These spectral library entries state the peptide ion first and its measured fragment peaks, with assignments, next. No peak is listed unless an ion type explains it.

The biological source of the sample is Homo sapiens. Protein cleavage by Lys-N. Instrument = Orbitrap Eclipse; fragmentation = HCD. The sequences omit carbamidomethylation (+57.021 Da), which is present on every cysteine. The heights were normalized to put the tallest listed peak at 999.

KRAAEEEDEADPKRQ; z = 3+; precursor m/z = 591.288
130.049 31 y1-NH3
147.076 32 y1
201.086 33 int. AE
217.081 26 int. ED-CO
226.153 41 int. PK
245.076 73 int. ED
256.153 96 y4-NH3^2+
259.091 22 int. EE
264.666 999 y4^2+
285.202 36 b2
303.176 67 y2
322.177 43 y5^2+
343.181 31 b6^2+
357.697 97 y6^2+
382.255 36 int. PKR
398.701 34 b7-H2O^2+
407.706 91 b7^2+
413.212 54 y7-H2O^2+
422.218 103 y7^2+
431.273 71 y3
456.214 73 b8-H2O^2+
456.707 45 b8-NH3^2+
465.219 313 b8^2+
479.730 64 y8^2+
511.291 64 y4-NH3
520.732 36 b9-H2O^2+
521.229 46 b9-NH3^2+
528.324 860 y4
529.739 148 b9^2+
565.263 85 b10^2+
585.291 218 parent-H2O^3+
585.619 292 parent-NH3^3+
613.764 44 b11-H2O^2+
622.772 211 b11^2+
625.336 42 y5-H2O
643.351 243 y5
668.339 36 b6-NH3
685.363 141 b6
697.363 31 y6-NH3
714.387 232 y6
797.373 25 b7-NH3
813.389 48 b14^2+
814.401 159 b7
825.416 25 y7-H2O
843.436 108 y7
912.405 38 b8-NH3
929.430 336 b8
958.456 109 y8
1030.480 25 a9
1058.470 139 b9
1129.509 23 b10
1226.511 29 b11-H2O
1227.510 39 b11-NH3
1244.536 433 b11
Estimated confidence: high, 99%

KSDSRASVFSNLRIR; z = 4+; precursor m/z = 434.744
120.080 183 Imm-F
166.086 24 b3^2+
175.119 45 y1
288.203 19 y2
331.159 20 b3
430.486 193 parent-NH3^4+
430.737 185 parent-NH3^4+ 13C
448.215 75 int. VFSN
453.270 29 y7^2+
469.270 807 y12^3+
507.612 139 y13^3+
536.623 999 y14^3+
546.314 28 y9^2+
581.838 64 y10^2+
694.880 35 y12-NH3^2+
741.438 27 y6-NH3
888.503 20 y7-NH3
Estimated confidence: high, 99%

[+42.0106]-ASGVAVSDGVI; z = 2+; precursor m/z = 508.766
132.102 999 y1
240.097 636 b3-H2O
258.110 595 b3
357.180 749 b4
428.215 861 b5
527.287 533 b6
Estimated confidence: high, 99%